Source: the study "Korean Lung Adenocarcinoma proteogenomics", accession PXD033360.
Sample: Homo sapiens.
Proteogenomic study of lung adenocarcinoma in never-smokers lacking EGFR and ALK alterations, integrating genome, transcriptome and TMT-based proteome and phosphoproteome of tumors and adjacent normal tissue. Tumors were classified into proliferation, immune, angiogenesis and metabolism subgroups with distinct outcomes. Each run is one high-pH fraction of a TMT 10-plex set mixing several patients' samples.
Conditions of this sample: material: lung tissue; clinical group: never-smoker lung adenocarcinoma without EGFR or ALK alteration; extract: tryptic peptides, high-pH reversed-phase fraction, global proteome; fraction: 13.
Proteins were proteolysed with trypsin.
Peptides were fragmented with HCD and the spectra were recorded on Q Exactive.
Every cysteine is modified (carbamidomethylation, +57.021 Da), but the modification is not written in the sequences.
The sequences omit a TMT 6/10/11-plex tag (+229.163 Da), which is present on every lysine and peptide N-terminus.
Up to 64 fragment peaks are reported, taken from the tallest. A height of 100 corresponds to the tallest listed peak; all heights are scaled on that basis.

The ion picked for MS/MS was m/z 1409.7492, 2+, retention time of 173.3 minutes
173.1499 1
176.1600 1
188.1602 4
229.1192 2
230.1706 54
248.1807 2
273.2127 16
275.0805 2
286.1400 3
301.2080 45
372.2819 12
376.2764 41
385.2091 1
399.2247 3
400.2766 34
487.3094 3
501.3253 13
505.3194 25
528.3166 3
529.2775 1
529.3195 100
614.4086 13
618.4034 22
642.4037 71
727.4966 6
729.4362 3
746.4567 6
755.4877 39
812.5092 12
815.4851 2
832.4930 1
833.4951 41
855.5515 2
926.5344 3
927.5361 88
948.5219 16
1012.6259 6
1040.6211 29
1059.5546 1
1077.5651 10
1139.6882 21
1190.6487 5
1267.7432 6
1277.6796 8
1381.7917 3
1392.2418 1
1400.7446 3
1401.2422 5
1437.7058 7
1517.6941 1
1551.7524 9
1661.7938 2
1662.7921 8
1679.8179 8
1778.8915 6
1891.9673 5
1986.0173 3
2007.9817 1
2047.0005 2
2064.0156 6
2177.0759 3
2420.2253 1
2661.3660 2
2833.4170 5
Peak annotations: {"376.2764": "y1 +K", "505.3194": "y2 +E", "618.4034": "y3 +I", "746.4567": "y4 +Q", "833.4951": "y5 +S", "948.5219": "y6 +D", "1077.5651": "y7 +E", "1190.6487": "y8 +L", "1277.6796": "y9 +S", "1437.7058": "y10 +C", "1551.7524": "y11 +N", "1679.8179": "y12 +Q", "1778.8915": "y13 +V", "1891.9673": "y14 +I", "2064.0156": "y16 +GD", "301.2080": "b1 +A", "400.2766": "b2 +V", "529.3195": "b3 +E", "642.4037": "b4 +L", "755.4877": "b5 +L", "812.5092": "b6 +G", "927.5361": "b7 +D", "1040.6211": "b8 +I", "1139.6882": "b9 +V", "1267.7432": "b10 +Q", "1381.7917": "b11 +N", "1986.0173": "b16", "487.3094": "y2-H2O", "729.4362": "y4-NH3", "815.4851": "y5-H2O", "1059.5546": "y7-H2O", "1661.7938": "y12-H2O", "1662.7921": "y12-NH3", "2047.0005": "y16-NH3", "273.2127": "a1", "372.2819": "a2", "501.3253": "a3", "614.4086": "a4", "727.4966": "a5", "1012.6259": "a8", "1400.7446": "prec-H2O 2+", "1401.2422": "prec-NH3 2+", "229.1192": "int(VE)", "275.0805": "int(NC)", "286.1400": "int(LGD)", "385.2091": "int(GDIV)", "399.2247": "int(LLGD)", "230.1706": "cleaved tag"}
Putative peptide: AVELLGDIVQNCSLEDSQIEK
Reliability: high
Monoisotopic mass: 2817.4836 Da
Precursor error: +0.1 ppm
Explained intensity: 96%
Bond coverage: 20 of 20
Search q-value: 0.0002
Organism: Homo sapiens
Precursor neutral mass: 2817.484 Da
Residues whose order the peaks leave open: none